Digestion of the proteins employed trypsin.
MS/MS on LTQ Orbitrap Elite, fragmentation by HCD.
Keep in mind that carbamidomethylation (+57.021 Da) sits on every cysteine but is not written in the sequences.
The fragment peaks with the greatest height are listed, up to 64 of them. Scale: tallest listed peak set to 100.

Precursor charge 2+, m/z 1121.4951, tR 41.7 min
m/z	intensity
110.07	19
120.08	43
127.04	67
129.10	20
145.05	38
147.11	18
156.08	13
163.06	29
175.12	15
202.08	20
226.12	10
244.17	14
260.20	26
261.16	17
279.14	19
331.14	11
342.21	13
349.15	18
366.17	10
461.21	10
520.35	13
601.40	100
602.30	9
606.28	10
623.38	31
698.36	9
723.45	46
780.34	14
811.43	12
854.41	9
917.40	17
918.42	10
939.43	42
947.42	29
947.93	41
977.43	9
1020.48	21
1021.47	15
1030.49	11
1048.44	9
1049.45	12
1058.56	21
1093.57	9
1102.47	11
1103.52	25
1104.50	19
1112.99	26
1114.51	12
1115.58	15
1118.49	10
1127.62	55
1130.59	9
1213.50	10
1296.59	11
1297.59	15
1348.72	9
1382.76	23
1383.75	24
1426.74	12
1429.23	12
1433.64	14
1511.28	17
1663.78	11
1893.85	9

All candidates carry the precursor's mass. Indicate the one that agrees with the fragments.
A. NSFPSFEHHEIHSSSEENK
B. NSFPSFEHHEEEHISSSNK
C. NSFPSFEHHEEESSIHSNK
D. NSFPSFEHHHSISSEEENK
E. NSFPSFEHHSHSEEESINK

Option A: NSFPSFEHHEIHSSSEENK.

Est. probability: 99%
Peaks accounted for: 147.11 [y1 +K], 261.16 [y2 +N], 606.28 [y5 +SEE], 780.34 [y7 +SS], 917.40 [y8 +H], 1030.49 [y9 +I], 1296.59 [y11 +HE], 1433.64 [y12 +H], 1893.85 [y16], 947.42 [y16^2+], 202.08 [b2 +NS], 349.15 [b3 +F], 1048.44 [b18^2+], 129.10 [y1-H2O], 331.14 [b3-H2O], 1112.99 [precursor-NH3^2+], 461.21 [int(PSFE)], 110.07 [imm. H], 120.08 [imm. F], 947.93 [y16^2+ isotope], 1297.59 [y11 isotope]